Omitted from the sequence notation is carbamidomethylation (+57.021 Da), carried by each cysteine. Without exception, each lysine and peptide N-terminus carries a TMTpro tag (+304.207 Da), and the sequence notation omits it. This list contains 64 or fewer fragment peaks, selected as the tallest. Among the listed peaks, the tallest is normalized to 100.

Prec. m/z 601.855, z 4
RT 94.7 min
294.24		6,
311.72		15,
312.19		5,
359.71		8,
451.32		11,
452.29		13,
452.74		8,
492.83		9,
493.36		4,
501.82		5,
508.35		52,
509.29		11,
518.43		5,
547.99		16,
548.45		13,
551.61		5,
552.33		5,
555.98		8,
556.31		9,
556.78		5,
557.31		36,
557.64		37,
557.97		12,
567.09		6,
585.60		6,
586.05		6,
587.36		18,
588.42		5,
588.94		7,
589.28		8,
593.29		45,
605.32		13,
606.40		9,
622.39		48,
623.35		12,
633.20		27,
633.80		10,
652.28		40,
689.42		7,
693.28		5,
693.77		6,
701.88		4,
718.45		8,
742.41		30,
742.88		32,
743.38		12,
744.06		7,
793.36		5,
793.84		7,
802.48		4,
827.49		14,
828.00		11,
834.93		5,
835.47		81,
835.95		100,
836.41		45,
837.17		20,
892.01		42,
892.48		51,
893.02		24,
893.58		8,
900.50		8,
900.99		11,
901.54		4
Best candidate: VVSVLTVTHQDWLNGK [high, 99%]
Mods: only the fixed ones; Molecular formula: C97[13C]14H180N24[15N]4O30; Monoisotopic mass: 2403.3771 Da; Precursor neutral mass: 2403.391 Da; Order taken from the database: V1-V4, T6-V7, H9-D11
Peak assignments: 451.32 -> y1 | 508.35 -> y2 | 622.39 -> y3 | 311.72 -> y3 2+ | 701.88 -> y9 2+ | 689.42 -> b4 | 802.48 -> b5 | 552.33 -> b8 2+ | 742.88 -> b11 2+ | 835.95 -> b12 2+ | 892.48 -> b13 2+ | 605.32 -> y3-NH3 | 718.45 -> y4-NH3 | 509.29 -> y2 iso1 | 623.35 -> y3 iso1

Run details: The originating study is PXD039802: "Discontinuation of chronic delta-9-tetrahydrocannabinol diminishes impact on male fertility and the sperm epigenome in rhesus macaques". Species of origin: Macaca mulatta. Conditions of this sample: run type: fraction series; material: seminal fluid; mixed conditions: pre-THC, moderate THC, heavy THC and post-discontinuation samples plus pooled reference. Digest: trypsin. For these measurements the instrument was Orbitrap Fusion. The fragment scans are low resolution (about ±0.5 m/z).